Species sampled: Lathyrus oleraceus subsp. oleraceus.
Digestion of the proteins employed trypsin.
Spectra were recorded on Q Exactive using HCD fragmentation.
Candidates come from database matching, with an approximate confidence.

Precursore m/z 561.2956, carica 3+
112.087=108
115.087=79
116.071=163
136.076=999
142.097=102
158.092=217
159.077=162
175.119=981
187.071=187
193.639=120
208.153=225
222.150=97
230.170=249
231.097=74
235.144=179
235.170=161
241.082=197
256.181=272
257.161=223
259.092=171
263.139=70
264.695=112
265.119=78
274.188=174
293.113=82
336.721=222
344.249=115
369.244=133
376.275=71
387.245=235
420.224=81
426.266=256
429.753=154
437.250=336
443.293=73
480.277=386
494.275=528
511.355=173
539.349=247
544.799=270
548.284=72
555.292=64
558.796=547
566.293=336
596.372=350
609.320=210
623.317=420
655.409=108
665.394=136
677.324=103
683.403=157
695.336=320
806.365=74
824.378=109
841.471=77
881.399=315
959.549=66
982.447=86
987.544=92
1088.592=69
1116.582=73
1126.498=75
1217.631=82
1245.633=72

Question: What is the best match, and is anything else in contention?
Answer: (tmt)-RGIGSTGEEEYVR (0.99)

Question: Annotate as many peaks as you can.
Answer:
  112.087 imm(R-NH3)
  136.076 imm(Y)
  158.092 y1-NH3
  159.077 TG internal
  175.119 y1
  187.071 GE internal
  193.639 b1++
  222.150 b2++
  230.170 cleaved tag
  231.097 EE-CO internal
  235.144 YV-CO internal
  241.082 EE-H2O internal
  257.161 y2-NH3
  259.092 EE internal
  263.139 YV internal
  265.119 EY-CO internal
  274.188 y2
  293.113 EY internal
  420.224 y3-NH3
  426.266 b2-NH3
  429.753 b7++
  437.250 y3
  443.293 b2
  494.275 b8++
  539.349 b3-NH3
  548.284 y4-H2O
  555.292 precursor-H2O+++
  558.796 b9++
  566.293 y4
  596.372 b4-NH3
  623.317 b10++
  677.324 y5-H2O
  683.403 b5-NH3
  695.336 y5
  806.365 y6-H2O
  824.378 y6
  841.471 b7-NH3
  881.399 y7
  959.549 a8
  982.447 y8
  987.544 b8
  1088.592 a9
  1116.582 b9
  1126.498 y10
  1217.631 a10
  1245.633 b10

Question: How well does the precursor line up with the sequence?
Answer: By calculation the m/z is 561.2951, which means an error of +0.9 ppm.

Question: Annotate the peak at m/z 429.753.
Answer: mz=429.753; ion=b7++; description=the first 7 residues (RGIGSTG), charge 2+

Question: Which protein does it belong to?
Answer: Dehydrin (KIW84_011009, A0A9D4YMF5, Pisum sativum), residues 286 to 298.

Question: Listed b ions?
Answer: b1, b2, b7, b8, b9 and b10.